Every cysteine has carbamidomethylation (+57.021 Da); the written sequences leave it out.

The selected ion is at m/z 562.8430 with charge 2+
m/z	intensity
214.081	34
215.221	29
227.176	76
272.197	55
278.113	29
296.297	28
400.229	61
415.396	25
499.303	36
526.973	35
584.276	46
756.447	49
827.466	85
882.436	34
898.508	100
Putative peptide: LLAAGK[Lactyl]VPQR (0.90)
Mods: lactylation on K6
Elemental formula: C50H89N15O14
Intensity explained: 56%
Backbone bonds with an ion: 5 of 9
Protein's organism: Homo sapiens
Fragment matches: y3 +PQR 400.229, y4 +V 499.303, y6 +GK[Lactyl] 756.447, y7 +A 827.466, y8 +A 898.508, b2 +LL 227.176

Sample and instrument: Sample from Homo sapiens. Sample conditions: strain: HepG2; material: cells; health: hepatoblastoma; genotype: SIRT1 knockout; extract: lysine lactylation peptide enrichment (pan anti-Kla). enzyme=trypsin. The measurements used Q Exactive HF as the mass spectrometer and HCD for fragmentation.